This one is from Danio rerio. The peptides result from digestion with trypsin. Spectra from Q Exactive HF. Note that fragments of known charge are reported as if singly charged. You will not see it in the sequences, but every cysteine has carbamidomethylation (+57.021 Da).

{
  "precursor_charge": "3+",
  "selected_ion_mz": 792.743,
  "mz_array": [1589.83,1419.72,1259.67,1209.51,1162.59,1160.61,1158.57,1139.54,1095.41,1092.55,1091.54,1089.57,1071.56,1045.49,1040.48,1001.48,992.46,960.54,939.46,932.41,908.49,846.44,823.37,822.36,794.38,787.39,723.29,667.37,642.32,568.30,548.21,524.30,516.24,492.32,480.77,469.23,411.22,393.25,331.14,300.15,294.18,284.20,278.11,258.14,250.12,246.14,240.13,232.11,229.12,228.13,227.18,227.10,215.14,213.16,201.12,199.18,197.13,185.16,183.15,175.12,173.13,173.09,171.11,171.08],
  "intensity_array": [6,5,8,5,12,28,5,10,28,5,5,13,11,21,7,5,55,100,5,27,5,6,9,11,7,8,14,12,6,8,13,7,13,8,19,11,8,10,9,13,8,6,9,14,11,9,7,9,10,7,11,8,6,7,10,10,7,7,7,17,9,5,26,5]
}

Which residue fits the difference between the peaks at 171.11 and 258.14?
They sit 87.03 apart, and that matches serine (S) (residue mass 87.03).

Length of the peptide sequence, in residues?
Residues: 22.

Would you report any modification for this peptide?
No, none.

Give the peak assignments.
294.18 y2, 393.25 y3, 197.13 y3^2+, 492.32 y4, 960.54 y8, 480.77 y8^2+, 1089.57 y9, 1160.61 y10, 1259.67 y11, 1419.72 y12, 1589.83 y14, 171.11 b2, 258.14 b3, 787.39 b8, 1071.56 y9-H2O, 240.13 b3-H2O, 284.20 internal LGI, 300.15 internal VAE, 331.14 internal GIC, 469.23 internal PEEI, 568.30 internal PEEIV, 667.37 internal PEEIVV

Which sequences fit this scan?
AVSMSPTLGICVAEPEEIVVFK
Confidence in the match: 99%
Close rivals: none close

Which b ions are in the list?
b2, b3 and b8.

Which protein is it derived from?
Complement C3a.1 precursor (c3a.1, A0A8M1P7C1), residues 793 to 814.

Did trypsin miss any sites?
Count: 0.